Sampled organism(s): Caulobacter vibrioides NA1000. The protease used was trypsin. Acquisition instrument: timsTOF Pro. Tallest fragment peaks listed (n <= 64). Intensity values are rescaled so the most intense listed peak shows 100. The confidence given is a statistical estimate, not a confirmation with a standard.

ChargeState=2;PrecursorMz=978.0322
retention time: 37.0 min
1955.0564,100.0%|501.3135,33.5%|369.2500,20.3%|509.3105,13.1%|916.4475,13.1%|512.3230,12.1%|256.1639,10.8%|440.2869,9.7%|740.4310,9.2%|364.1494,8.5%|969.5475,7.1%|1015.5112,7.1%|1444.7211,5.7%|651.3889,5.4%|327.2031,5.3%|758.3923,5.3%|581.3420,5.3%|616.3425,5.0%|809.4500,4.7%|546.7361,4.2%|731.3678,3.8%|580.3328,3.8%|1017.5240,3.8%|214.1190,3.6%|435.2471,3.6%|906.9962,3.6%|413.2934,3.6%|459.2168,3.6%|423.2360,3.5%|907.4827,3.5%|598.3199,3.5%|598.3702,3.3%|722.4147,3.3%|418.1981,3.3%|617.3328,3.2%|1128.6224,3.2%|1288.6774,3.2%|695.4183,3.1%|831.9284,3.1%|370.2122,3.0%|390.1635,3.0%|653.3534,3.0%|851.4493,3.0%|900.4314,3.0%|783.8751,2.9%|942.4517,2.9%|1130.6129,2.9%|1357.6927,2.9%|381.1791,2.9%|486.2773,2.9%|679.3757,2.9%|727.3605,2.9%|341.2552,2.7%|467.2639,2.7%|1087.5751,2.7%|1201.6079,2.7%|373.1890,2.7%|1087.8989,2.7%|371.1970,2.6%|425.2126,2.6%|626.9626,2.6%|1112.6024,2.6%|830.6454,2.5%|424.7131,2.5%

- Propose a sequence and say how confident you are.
  AALLAASAASLVNADDPKTR
Reliability: secure, 99%

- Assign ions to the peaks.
  501.3135 is y4, 616.3425 is y5, 731.3678 is y6, 916.4475 is y8, 1015.5112 is y9, 1357.6927 is y13, 758.3923 is y15^2, 906.9962 is y18^2, 256.1639 is b3, 369.2500 is b4, 440.2869 is b5, 740.4310 is b9, 651.3889 is b8-H2O, 722.4147 is b9-H2O, 809.4500 is b10-H2O, 831.9284 is b18-NH3^2, 341.2552 is a4, 1955.0564 is p, 327.2031 is int. LVN

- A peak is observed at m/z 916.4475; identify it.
  The ion y8 gives the peak at m/z 916.4475; it corresponds to the last 8 residues (NADDPKTR), charge 1+.

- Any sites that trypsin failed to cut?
  After K18; 1 in total.

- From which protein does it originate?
  HemY domain membrane protein (CCNA_00073, A0A0H3C3P8), residues 229 to 248.